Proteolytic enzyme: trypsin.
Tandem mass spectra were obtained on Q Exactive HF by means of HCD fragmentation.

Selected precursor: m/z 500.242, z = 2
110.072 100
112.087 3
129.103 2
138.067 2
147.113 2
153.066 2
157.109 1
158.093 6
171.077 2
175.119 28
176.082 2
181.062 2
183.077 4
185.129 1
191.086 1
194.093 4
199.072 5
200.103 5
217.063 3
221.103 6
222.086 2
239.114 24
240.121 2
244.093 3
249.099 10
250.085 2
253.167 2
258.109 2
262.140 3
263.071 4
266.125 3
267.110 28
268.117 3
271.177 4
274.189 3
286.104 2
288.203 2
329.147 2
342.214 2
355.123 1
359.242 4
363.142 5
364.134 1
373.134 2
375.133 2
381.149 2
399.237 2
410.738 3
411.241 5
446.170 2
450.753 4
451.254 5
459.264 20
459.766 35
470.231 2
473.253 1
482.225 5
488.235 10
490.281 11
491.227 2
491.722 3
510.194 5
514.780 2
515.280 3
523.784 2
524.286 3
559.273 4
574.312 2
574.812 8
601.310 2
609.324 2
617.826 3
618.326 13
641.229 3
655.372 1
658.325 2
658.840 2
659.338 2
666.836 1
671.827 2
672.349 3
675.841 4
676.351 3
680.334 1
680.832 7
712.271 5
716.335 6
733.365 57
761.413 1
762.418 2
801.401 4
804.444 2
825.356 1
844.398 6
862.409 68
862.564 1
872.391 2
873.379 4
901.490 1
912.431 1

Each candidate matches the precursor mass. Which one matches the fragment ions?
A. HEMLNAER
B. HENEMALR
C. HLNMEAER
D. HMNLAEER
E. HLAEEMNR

Select B (HENEMALR).

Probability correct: 90%
Fragment assignments: 110.072 = immonium H, 112.087 = immonium R-NH3, 157.109 = y1-H2O, 158.093 = y1-NH3, 175.119 = y1, 185.129 = int(AL), 239.114 = a2, 244.093 = int(EN), 249.099 = b2-H2O, 267.110 = b2, 271.177 = y2-NH3, 288.203 = y2, 342.214 = y3-NH3, 355.123 = int(ENE-H2O), 359.242 = y3, 363.142 = b3-H2O, 373.134 = int(ENE), 375.133 = int(NEM), 381.149 = b3, 446.170 = int(NEMA), 473.253 = y4-NH3, 490.281 = y4, 491.227 = p-H2O(2+), 491.722 = p-NH3(2+), 510.194 = b4, 601.310 = y5-H2O, 641.229 = b5, 712.271 = b6, 716.335 = y6-NH3, 733.365 = y6, 825.356 = b7, 844.398 = y7-H2O, 862.409 = y7